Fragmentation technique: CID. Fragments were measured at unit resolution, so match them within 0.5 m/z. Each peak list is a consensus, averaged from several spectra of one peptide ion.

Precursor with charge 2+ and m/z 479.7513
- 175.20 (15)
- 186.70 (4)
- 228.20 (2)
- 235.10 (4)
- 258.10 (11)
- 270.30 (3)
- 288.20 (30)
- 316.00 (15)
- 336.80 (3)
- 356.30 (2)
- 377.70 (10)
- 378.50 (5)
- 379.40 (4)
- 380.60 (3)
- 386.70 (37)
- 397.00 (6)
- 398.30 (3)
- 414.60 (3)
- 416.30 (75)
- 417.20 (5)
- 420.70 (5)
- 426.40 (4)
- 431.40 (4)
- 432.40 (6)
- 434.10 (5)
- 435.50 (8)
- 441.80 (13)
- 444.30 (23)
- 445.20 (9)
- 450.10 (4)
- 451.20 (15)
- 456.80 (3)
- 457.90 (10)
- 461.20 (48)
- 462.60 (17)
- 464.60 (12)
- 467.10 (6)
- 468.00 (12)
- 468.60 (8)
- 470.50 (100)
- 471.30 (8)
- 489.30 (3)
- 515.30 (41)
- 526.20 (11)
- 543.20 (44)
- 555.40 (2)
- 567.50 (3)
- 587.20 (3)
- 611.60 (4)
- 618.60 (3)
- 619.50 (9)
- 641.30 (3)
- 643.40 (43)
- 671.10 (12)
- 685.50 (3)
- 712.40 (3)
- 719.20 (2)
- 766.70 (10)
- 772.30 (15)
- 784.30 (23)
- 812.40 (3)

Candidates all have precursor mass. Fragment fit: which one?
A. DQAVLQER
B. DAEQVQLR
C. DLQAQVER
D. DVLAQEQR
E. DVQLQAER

DAEQVQLR, listed as B.

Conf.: secure, 99%
Explained peaks: 175.20 is y1, 258.10 is y4²⁺, 288.20 is y2, 316.00 is b3, 386.70 is y6²⁺, 398.30 is y3-H2O, 416.30 is y3, 417.20 is y3 M+1, 444.30 is b4, 445.20 is b4 M+1, 470.50 is prec-H2O²⁺, 515.30 is y4, 526.20 is b5-NH3, 543.20 is b5, 643.40 is y5, 671.10 is b6, 772.30 is y6, 784.30 is b7